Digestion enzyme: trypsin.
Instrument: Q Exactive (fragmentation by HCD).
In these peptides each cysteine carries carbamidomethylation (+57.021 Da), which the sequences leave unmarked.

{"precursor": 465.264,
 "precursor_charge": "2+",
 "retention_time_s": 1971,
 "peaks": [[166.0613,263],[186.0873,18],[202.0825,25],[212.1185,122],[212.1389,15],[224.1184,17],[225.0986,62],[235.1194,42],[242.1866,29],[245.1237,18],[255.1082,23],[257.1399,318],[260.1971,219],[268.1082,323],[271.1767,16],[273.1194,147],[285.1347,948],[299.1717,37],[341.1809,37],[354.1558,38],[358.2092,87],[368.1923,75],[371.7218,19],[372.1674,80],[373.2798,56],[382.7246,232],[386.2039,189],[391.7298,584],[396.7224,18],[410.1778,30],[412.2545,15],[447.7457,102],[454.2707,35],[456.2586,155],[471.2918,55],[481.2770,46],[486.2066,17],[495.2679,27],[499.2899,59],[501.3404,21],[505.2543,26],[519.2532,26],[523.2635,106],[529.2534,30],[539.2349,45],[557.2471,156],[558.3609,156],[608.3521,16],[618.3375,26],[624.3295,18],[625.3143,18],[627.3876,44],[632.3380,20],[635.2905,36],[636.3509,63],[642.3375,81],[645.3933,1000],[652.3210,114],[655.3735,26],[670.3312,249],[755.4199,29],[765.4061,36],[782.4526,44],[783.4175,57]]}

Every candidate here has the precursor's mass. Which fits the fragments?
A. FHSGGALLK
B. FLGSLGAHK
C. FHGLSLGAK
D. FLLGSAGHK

Best fit: A
Matched b and y ions per candidate: 13 for A, 3 for B, 5 for C and 3 for D.

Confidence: 0.99
Assignments:
- int(SGG), 202.0825
- int(HS), 225.0986
- y2-H2O, 242.1866
- a2, 257.1399
- y2, 260.1971
- int(SGGA), 273.1194
- b2, 285.1347
- b3-H2O, 354.1558
- b3, 372.1674
- y3, 373.2798
- y8-H2O++, 382.7246
- y8++, 391.7298
- precursor-H2O++, 456.2586
- b5, 486.2066
- y5, 501.3404
- a6, 529.2534
- b6-H2O, 539.2349
- b6, 557.2471
- y6, 558.3609
- y7-H2O, 627.3876
- a7, 642.3375
- y7, 645.3933
- b7-H2O, 652.3210
- b7, 670.3312
- a8, 755.4199
- b8-H2O, 765.4061
- y8, 782.4526
- b8, 783.4175
Likely also present: QGIINTER/2 at m/z 465.75, with b2 186.0873, b3 299.1717, b4 412.2545, y4 519.2532, y5 632.3380